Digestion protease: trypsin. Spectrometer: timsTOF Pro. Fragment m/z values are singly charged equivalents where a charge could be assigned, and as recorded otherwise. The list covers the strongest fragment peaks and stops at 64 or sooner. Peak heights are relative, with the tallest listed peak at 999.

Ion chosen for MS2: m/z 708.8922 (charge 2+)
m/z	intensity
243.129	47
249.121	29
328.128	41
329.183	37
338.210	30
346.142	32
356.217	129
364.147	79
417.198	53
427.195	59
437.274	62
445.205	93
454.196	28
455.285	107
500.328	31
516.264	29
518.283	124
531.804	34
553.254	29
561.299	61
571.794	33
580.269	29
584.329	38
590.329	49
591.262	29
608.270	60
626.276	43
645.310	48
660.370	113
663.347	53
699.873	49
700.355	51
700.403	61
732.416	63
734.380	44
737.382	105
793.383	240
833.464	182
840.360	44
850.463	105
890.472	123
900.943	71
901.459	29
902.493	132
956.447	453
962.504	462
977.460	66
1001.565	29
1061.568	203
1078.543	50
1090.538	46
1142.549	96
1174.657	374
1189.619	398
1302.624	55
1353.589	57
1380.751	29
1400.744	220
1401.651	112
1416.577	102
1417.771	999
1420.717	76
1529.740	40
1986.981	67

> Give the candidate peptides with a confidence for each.
EILVETK(hib)EEIK
Chance of being right: 0.90

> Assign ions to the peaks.
518.283 y4, 732.416 y5, 833.464 y6, 962.504 y7, 1061.568 y8, 1174.657 y9, 243.129 b2, 356.217 b3, 455.285 b4, 584.329 b5, 338.210 b3-H2O, 437.274 b4-H2O

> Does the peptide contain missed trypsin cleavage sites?
It has none.

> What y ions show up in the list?
y4, y5, y6, y7, y8 and y9.

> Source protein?
Probable D-lactate dehydrogenase, mitochondrial (Ldhd, Q7TNG8), residues 377 to 387.